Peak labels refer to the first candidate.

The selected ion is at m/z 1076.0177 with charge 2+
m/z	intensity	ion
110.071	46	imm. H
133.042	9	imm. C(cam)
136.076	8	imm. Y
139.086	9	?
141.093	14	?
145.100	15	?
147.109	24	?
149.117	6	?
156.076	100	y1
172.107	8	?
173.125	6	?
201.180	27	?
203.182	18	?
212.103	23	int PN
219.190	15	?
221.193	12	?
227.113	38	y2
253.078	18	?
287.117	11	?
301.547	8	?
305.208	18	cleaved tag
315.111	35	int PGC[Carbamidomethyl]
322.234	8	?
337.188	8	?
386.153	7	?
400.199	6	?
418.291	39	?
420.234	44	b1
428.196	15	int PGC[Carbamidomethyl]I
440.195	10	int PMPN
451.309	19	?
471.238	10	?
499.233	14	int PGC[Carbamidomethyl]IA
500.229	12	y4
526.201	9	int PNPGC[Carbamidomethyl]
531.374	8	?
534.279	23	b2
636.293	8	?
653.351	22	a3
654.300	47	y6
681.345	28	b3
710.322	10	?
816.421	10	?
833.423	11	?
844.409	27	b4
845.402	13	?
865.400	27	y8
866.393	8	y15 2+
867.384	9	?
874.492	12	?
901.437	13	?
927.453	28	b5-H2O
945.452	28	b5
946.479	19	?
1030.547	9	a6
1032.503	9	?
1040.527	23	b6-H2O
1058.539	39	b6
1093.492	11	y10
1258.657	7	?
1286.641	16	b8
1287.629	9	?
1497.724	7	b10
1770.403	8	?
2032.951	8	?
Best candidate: [iTRAQ8plex]-DNFYTLPMPNPGC[Carbamidomethyl]IAH [confident]
Formula: C89[13C]7H143N24[15N]O27S2; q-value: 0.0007; Organism: Penaeus vannamei; Order not shown by the fragments: P7-M8, P9-N10, P11-G12, C13-I14

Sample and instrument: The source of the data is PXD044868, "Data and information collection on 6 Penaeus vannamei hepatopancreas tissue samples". The material is from Penaeus vannamei. Recorded for this sample: material: hepatopancreas; treatment: white spot syndrome virus infection; time: 12 h post infection. For digestion, trypsin was used. MS instrument: Q Exactive HF.